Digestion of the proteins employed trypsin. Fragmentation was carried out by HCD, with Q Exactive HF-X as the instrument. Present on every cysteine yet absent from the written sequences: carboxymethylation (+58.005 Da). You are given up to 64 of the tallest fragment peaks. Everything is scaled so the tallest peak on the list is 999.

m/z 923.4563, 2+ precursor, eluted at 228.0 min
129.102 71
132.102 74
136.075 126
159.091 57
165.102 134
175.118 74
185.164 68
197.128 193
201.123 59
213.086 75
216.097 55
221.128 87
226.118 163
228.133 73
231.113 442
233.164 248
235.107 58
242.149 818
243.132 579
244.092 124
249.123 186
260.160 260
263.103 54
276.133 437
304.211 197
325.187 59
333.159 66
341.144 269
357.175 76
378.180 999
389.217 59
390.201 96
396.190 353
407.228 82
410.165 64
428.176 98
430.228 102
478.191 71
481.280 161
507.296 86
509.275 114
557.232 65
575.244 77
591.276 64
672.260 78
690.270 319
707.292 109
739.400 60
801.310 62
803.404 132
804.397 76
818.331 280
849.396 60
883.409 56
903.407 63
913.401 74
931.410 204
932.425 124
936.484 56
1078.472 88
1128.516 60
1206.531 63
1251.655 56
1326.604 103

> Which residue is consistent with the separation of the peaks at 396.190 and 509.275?
Gap 113.085: leucine or isoleucine (L/I), residue mass 113.084.

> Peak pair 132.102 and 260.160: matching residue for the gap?
The match is glutamine (Q): gap 128.058, residue mass 128.059.

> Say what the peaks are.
{"132.102": "y1", "260.160": "y2", "407.228": "y3", "249.123": "b2", "396.190": "b3", "509.275": "b4", "1326.604": "b11", "242.149": "y2-H2O", "243.132": "y2-NH3", "389.217": "y3-H2O", "390.201": "y3-NH3", "231.113": "b2-H2O", "378.180": "b3-H2O", "221.128": "a2", "481.280": "a4", "341.144": "internal-PDQ", "357.175": "internal-DQL", "428.176": "internal-PDQS", "478.191": "internal-DQSF", "575.244": "internal-PDQSF", "690.270": "internal-PDQSFD"}

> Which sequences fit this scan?
FTFIPDQSFDQLFQL - 0.99

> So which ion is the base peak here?
What appears at m/z 378.180 is b3-H2O, namely the first 3 residues (FTF), charge 1+ after loss of water.

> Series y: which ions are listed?
y1, y2 and y3.

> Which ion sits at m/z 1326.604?
The ion observed at m/z 1326.604 is b11. It represents the first 11 residues (FTFIPDQSFDQ), charge 1+.